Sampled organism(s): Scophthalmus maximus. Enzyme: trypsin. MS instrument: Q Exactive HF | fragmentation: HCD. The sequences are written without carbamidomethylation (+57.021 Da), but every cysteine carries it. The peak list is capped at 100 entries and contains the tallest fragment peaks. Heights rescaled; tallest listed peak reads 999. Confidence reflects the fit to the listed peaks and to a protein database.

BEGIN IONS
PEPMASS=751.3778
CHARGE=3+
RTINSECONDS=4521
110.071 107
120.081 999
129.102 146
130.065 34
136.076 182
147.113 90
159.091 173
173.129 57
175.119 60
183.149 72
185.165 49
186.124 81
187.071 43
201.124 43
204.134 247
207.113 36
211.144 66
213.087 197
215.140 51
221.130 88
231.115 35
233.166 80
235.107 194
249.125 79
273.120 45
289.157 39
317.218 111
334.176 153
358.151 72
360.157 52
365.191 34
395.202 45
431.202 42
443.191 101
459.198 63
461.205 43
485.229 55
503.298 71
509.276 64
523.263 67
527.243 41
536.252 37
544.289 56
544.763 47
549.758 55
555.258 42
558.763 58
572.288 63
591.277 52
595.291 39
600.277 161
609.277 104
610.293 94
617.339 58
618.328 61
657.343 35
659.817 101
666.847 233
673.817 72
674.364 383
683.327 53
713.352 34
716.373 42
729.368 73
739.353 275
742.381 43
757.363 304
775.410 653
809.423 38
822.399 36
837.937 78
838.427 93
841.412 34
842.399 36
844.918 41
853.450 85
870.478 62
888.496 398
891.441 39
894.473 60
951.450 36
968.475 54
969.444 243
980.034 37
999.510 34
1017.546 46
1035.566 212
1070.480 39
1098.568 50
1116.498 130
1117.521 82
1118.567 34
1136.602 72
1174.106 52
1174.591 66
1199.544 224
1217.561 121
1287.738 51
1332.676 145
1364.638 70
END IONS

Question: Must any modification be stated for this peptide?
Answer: Negative.

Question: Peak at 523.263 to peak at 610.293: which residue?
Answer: The spacing comes out at 87.030. That corresponds to serine (S), residue mass 87.032.

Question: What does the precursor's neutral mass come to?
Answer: The m/z less the proton mass (1.00728), all multiplied by 3, is 2251.112 Da.

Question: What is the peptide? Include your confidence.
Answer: GTVHQSFPDFTFLTGNWIGK - 99%

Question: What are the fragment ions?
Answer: 110.071 H immonium, 120.081 F immonium, 129.102 y1-H2O, 147.113 y1, 159.091 W immonium, 173.129 int(TV-CO), 186.124 y2-H2O, 201.124 int(TV), 204.134 y2, 207.113 int(SF-CO), 213.087 int(PD), 215.140 int(LT), 221.130 int(FT-CO), 231.115 int(FT-H2O), 235.107 int(SF), 249.125 int(FT), 273.120 int(TGN), 317.218 y3, 358.151 int(GNW), 360.157 int(FPD), 365.191 int(VHQ), 395.202 b4, 459.198 int(TGNW), 461.205 int(PDFT), 485.229 b9(2+), 503.298 y4, 509.276 y9-H2O(2+), 523.263 b5, 549.758 b10-H2O(2+), 558.763 b10(2+), 600.277 b11-H2O(2+), 609.277 b11(2+), 610.293 b6, 617.339 y5, 657.343 y6-NH3, 673.817 b12-H2O(2+), 674.364 y6, 729.368 a7, 739.353 b13(2+), 757.363 b7, 775.410 y7, 870.478 y8-H2O, 888.496 y8, 969.444 b9, 1017.546 y9-H2O, 1035.566 y9, 1116.498 b10, 1136.602 y10, 1199.544 b11-H2O, 1217.561 b11, 1364.638 b12

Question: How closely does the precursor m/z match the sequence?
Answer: The computed m/z is 751.3760; the error is therefore +2.4 ppm.